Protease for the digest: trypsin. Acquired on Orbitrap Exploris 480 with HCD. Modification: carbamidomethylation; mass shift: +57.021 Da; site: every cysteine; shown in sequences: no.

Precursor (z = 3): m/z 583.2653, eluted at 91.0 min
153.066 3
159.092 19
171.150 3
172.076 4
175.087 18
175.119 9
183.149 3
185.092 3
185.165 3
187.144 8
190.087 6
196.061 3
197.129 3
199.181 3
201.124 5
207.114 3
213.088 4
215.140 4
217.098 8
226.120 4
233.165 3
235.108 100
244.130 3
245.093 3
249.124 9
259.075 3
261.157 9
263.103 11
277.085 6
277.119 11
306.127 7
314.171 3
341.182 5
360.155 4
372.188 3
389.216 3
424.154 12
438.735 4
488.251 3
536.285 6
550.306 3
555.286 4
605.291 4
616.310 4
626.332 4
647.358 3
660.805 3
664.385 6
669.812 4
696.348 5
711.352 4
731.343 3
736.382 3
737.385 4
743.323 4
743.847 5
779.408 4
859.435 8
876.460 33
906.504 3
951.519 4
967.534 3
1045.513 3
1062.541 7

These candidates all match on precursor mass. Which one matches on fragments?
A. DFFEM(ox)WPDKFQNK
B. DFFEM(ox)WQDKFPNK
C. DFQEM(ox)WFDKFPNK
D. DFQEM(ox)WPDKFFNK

(A)
Counting the matched b and y ions gives 11 for A, 7 for B, 2 for C and 3 for D.

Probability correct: 99%
Peak assignments:
- 159.092: imm(W)
- 185.092: int PD-CO
- 213.088: int PD
- 235.108: a2+
- 244.130: y2-NH3+
- 245.093: b2-H2O+
- 249.124: int FE-CO
- 259.075: int EM(ox)-H2O
- 261.157: y2+
- 263.103: b2+
- 277.085: int EM(ox)
- 277.119: int FE
- 341.182: int PDK
- 372.188: y3-NH3+
- 389.216: y3+
- 424.154: int FEM(ox)
- 438.735: y7++
- 488.251: int PDKF
- 536.285: y4+
- 605.291: y9++
- 616.310: int PDKFQ
- 647.358: y5-NH3+
- 660.805: y10-H2O++
- 664.385: y5+
- 669.812: y10++
- 779.408: y6+
- 859.435: y7-NH3+
- 876.460: y7+
- 1045.513: y8-NH3+
- 1062.541: y8+